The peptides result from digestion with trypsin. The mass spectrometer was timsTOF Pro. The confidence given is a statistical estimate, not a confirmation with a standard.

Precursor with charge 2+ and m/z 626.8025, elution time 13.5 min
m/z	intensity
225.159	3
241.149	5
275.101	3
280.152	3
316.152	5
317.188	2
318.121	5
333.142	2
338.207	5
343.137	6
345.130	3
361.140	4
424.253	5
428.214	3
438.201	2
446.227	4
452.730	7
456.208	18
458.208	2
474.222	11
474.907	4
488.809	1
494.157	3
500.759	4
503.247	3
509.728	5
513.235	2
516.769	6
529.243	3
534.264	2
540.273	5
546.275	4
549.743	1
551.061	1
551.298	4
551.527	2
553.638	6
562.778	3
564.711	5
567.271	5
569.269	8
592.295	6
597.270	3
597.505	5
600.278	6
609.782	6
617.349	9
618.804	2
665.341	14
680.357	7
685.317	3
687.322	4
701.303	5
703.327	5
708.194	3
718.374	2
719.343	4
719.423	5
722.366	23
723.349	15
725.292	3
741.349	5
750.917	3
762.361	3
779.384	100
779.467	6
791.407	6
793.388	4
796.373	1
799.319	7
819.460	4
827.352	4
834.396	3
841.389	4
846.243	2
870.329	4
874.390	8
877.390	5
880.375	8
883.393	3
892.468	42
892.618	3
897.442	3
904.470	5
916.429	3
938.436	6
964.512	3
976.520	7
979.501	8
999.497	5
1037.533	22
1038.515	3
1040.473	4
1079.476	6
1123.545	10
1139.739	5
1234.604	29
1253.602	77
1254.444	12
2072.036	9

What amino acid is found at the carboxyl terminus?
The residue is arginine (R).

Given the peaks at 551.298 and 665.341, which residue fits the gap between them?
The match is asparagine (N): gap 114.043, residue mass 114.043.

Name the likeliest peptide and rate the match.
DTGSLGGNNVYR 99%

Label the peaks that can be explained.
551.298 is y4, 665.341 is y5, 722.366 is y6, 779.384 is y7, 892.468 is y8, 979.501 is y9, 361.140 is b4, 474.222 is b5, 762.361 is y7-NH3, 456.208 is b5-H2O, 513.235 is b6-H2O, 799.319 is b9-NH3, 333.142 is a4, 446.227 is a5, 343.137 is internal GGNN

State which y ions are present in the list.
y4, y5, y6, y7, y8 and y9.